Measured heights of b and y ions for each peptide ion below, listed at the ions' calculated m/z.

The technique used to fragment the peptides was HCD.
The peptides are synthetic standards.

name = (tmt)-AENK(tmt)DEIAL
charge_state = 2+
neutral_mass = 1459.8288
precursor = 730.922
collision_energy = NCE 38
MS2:
573.3138 100 b6++
508.7925 69 b5++
629.8558 46 b7++
665.3744 36 b8++
430.2499 10 b2
301.2073 9 b1
451.2790 5 b4++
544.2928 4 b3
1031.5934 3 y7
1160.6360 3 y8
203.1390 2 y2
917.5505 2 y6
1145.6202 2 b6
132.1019 1 y1
516.3004 1 y7++
1016.5777 1 b5
//

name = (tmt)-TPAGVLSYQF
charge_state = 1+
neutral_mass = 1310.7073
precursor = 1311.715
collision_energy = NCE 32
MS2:
655.3976 100 b5
768.4817 76 b6
331.2179 74 b1
855.5137 67 b7
556.3292 57 b4
1146.6356 36 b9
981.5040 29 y9
499.3078 26 b3
1018.5771 25 b8
294.1448 4 y2
657.3243 4 y5
457.2082 2 y3
884.4512 1 y8
//

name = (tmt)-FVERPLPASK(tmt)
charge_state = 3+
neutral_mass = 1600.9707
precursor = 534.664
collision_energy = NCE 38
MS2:
631.3976 100 y4
534.3448 80 y3
381.2290 45 b4++
476.3070 29 b2
463.3078 28 y2
316.2025 23 y4++
841.5345 23 y6
605.3496 19 b3
377.2386 17 b1
499.3214 16 y7++
613.3770 13 y9++
376.2757 11 y1
486.2974 10 b6++
563.8427 4 y8++
429.7554 3 b5++
570.3423 3 b8++
761.4507 3 b4
//

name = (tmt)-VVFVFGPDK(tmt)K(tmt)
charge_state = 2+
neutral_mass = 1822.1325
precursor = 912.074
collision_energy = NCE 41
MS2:
575.3754 100 b3
329.2386 91 b1
428.3070 76 b2
733.5336 71 y2
1002.6348 44 y5
674.4438 42 b4
1149.7032 36 y6
376.2757 29 y1
1395.8401 25 y8
945.6133 13 y4
1494.9084 12 y9
878.5338 11 b6
821.5123 10 b5
//

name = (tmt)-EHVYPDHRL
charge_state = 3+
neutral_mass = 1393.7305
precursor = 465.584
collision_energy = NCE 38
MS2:
496.2717 100 b2
425.2619 65 y3
637.3416 28 y5
359.2128 25 b1
595.3401 22 b3
248.6395 19 b2++
319.1745 11 y5++
540.2889 7 y4
800.4050 6 y6
298.1737 5 b3++
288.2030 2 y2
400.7061 2 y6++
758.4034 1 b4
//

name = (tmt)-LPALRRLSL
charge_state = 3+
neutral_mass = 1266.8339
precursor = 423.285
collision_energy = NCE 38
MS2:
343.2543 100 b1
511.3441 30 b3
463.3007 23 y8++
132.1019 13 y1
219.1339 10 y2
390.7683 7 b5++
488.3191 5 y4
440.3070 3 b2
468.8188 3 b6++
322.7137 2 y5++
379.2558 2 y6++
624.4282 2 b4
925.5942 2 y8
//

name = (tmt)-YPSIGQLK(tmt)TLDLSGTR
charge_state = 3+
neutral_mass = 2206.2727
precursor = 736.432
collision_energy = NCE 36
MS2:
908.0305 100 y15++
533.3042 58 y5
393.2336 55 b1
837.9952 53 b11++
175.1190 26 y1
673.4158 11 b8++
759.4460 11 y12++
862.4629 11 y8
1017.0878 11 b15++
577.3184 8 b3
690.4024 8 b4
859.5042 8 y14++
610.3640 5 y9++
648.3311 5 y6
666.9061 5 y10++
723.9397 5 b9++
747.4238 5 b5
761.4152 5 y7
780.4817 5 b10++
815.9881 5 y13++
875.4824 5 b6
894.5372 5 b12++
938.0532 5 b13++
966.5640 5 b14++
1219.7208 5 y9
1517.8849 5 y12
420.2201 3 y4
730.9354 3 y11++
988.5665 3 b7
//

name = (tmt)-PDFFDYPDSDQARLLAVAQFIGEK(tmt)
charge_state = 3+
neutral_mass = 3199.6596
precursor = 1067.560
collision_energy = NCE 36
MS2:
851.4137 100 b5
1175.6339 78 y19++
988.0623 65 y16++
442.2499 62 b2
887.0328 58 y14++
376.2757 43 y1
1014.4770 39 b6
562.3398 33 y3
1380.2157 26 y22++
1226.5568 25 b8
1021.5880 22 y7
1094.1022 20 y18++
1428.6157 19 b10
822.4922 15 y5
589.3184 14 b3
1191.6935 14 y9
675.4238 13 y4
736.3867 13 b4
1263.6288 13 b20++
505.3183 12 y2
1190.0946 11 b19++
1233.1473 11 y20++
1041.0125 10 b16++
950.5508 8 y6
1413.2029 8 b23++
1120.6564 7 y8
1126.0653 7 b18++
1306.6815 7 y21++
1320.1708 7 b21++
892.4099 6 b13++
1045.5758 6 y17++
1090.5468 6 b17++
1348.6815 5 b22++
1417.8616 5 y11
1437.7292 5 y23++
787.4850 4 y12++
1304.7776 4 y10
823.0035 3 y13++
944.5463 3 y15++
//

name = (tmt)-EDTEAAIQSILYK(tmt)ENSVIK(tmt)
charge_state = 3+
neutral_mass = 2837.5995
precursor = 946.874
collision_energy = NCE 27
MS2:
376.2757 100 y1
474.2397 80 b2
1183.1908 60 y17++
489.3598 40 y2
719.9371 40 y8++
918.5458 40 y6
940.5665 40 y12++
961.0378 40 b13++
1025.5591 40 b14++
1232.1727 40 b18++
359.2128 20 b1
704.3300 20 b4
776.4792 20 y9++
789.5032 20 y5
876.5372 20 y11++
959.4883 20 b7
997.1085 20 y13++
1068.1456 20 y15++
1175.6307 20 b17++
//

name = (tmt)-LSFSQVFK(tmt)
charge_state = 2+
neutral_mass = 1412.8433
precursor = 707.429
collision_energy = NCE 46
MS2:
343.2543 100 b1
430.2863 98 b2
523.3442 78 y2
376.2757 77 y1
792.4453 64 b5
664.3867 58 b4
577.3547 49 b3
622.4125 30 y3
891.5137 16 b6
837.5032 14 y5
750.4711 9 y4
1071.6036 6 y7
984.5716 5 y6
1038.5822 2 b7
//

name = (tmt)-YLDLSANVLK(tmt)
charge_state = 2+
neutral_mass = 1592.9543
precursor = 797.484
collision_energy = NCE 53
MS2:
621.3445 100 b3
393.2336 91 b1
376.2757 39 y1
506.3176 24 b2
821.4606 16 b5
489.3598 14 y2
734.4286 14 b4
1006.5406 4 b7
588.4282 3 y3
892.4977 3 b6
702.4711 2 y4
//

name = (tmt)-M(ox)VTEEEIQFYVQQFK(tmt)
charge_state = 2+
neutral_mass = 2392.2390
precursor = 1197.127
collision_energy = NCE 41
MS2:
376.2757 100 y1
523.3442 88 y2
779.4613 66 y4
651.4027 61 y3
377.2056 48 b1
878.5297 36 y5
1041.5930 30 y6
964.4495 28 b6
1188.6615 19 y7
476.2740 14 b2
1316.7201 12 y8
706.3643 11 b4
835.4069 11 b5
1077.5336 11 b7
1205.5922 9 b8
577.3217 6 b3
1352.6605 3 b9
959.4934 2 y13++
1816.9319 2 y12
//